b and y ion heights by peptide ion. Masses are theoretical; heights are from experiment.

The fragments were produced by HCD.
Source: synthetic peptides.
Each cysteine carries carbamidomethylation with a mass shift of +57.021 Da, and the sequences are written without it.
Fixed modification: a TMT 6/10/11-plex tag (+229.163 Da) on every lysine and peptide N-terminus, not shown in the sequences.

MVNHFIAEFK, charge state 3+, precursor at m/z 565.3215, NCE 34
356.19 / 100 <b4²⁺>, 361.21 / 1 <b1>, 376.28 / 17 <y1>, 429.73 / 45 <b5²⁺>,
460.28 / 4 <b2>, 486.27 / 10 <b6²⁺>, 521.79 / 8 <b7²⁺>, 523.34 / 27 <y2>,
574.32 / 63 <b3>, 586.31 / 4 <b8²⁺>, 652.39 / 27 <y3>, 711.38 / 39 <b4>,
723.42 / 68 <y4>, 836.51 / 40 <y5>, 858.45 / 3 <b5>, 983.58 / 7 <y6>

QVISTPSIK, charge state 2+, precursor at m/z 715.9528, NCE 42
358.23 / 100 <b1>, 376.28 / 45 <y1>, 457.30 / 58 <b2>, 489.36 / 11 <y2>,
570.38 / 26 <b3>, 576.39 / 5 <y3>, 657.41 / 20 <b4>, 673.44 / 49 <y4>,
758.46 / 9 <b5>, 774.49 / 7 <y5>, 861.52 / 11 <y6>, 942.55 / 3 <b7>,
974.61 / 6 <y7>, 1073.68 / 3 <y8>

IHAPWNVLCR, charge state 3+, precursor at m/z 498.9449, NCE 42
175.12 / 25 <y1>, 240.66 / 43 <b2²⁺>, 276.18 / 11 <b3²⁺>, 324.71 / 5 <b4²⁺>,
335.15 / 12 <y2>, 343.25 / 89 <b1>, 417.74 / 1 <b5²⁺>, 448.23 / 24 <y3>,
474.77 / 4 <b6²⁺>, 480.31 / 100 <b2>, 547.30 / 22 <y4>, 551.35 / 57 <b3>,
661.35 / 56 <y5>, 847.42 / 36 <y6>, 944.48 / 13 <y7>

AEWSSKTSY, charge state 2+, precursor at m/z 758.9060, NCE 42
182.08 / 2 <y1>, 269.11 / 1 <y2>, 301.21 / 51 <b1>, 430.25 / 100 <b2>,
574.33 / 10 <b6²⁺>, 616.33 / 34 <b3>, 624.85 / 3 <b7²⁺>, 668.37 / 2 <b8²⁺>,
703.36 / 32 <b4>, 727.42 / 13 <y4>, 790.39 / 17 <b5>, 814.45 / 16 <y5>,
901.48 / 20 <y6>, 1087.56 / 10 <y7>, 1216.60 / 7 <y8>